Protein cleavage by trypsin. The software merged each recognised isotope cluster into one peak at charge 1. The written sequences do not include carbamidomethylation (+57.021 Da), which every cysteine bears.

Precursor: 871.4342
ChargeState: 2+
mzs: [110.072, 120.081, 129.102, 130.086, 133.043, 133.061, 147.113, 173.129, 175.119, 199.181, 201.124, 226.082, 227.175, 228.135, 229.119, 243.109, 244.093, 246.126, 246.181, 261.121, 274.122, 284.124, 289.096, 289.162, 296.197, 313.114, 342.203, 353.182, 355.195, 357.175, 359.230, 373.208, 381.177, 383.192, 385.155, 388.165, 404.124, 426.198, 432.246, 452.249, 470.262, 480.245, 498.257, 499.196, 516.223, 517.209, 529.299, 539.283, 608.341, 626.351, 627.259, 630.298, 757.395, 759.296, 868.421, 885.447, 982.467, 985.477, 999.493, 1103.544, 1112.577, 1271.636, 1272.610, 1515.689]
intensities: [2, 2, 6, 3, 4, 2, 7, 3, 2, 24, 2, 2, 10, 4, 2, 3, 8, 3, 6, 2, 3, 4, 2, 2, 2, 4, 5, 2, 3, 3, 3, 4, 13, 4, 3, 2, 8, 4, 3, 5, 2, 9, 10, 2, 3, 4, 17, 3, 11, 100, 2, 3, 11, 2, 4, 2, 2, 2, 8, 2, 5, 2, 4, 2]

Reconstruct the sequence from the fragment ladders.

Given a precursor m/z of 871.4342 and a charge of 2+, the neutral mass equals 1740.854 Da.

We read the y series from the C-terminus, starting from water plus a proton (19.018):
y1 147.113: +128.095 = K
y2 246.181: +99.068 = V
y ion 432.246: +186.065 = a gap consistent with W, or A + D, or E + G
y ion 529.299: +97.053 = P
y ion 626.351: +97.052 = P
y ion 757.395: +131.044 = M
y ion 885.447: +128.052 = Q
y ion 999.493: +114.046 = N
y ion 1112.577: +113.084 = L/I
y ion 1272.610: +160.033 = C(+57.02)
y ion 1515.689: +243.079 = a gap consistent with D + Q, or E + N
The last y ion falls 226.17 short of MH+, which corresponds to a mass that would fit L/I + L/I

Stepping through the b ions from the N-terminus, beginning from a proton (1.007):
b2 227.175: +226.168 = a mass that would fit L/I + L/I
b3 342.203: +115.028 = D
b4 470.262: +128.059 = Q
b5 630.298: +160.036 = C(+57.02)
b ion 985.477: +355.179 = unidentified residues

That gives (226.168 Da)DQCLNQMPP(186.065 Da)VK; these steps do not settle the rest. Each L may be isoleucine.

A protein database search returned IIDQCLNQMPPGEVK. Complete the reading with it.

II weighs 226.168, for the gap of 226.168.
GE weighs 186.064, for the gap of 186.065.
Total: 1740.854 Da calculated, 1740.854 Da from the precursor.

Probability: 99%
Explained peaks:
129.102	y1-H2O
130.086	y1-NH3
133.043	imm(C(cam))
147.113	y1
199.181	a2
201.124	int. ID-CO
227.175	b2
228.135	int. LN
229.119	int. ID
243.109	int. NQ
244.093	int. DQ
246.126	int. CL-CO
246.181	y2
274.122	int. CL
284.124	int. PGE
289.096	int. QC
342.203	b3
357.175	int. IDQ
381.177	int. PPGE
383.192	int. PGEV
388.165	int. CLN
404.124	int. DQC
432.246	y4
452.249	b4-H2O
470.262	b4
480.245	int. PPGEV
516.223	int. QCLN
517.209	int. IDQC
529.299	y5
608.341	y6-H2O
626.351	y6
630.298	b5
757.395	y7
868.421	y8-NH3
885.447	y8
982.467	y9-NH3
985.477	b8
999.493	y9
1112.577	y10
1272.610	y11
1515.689	y13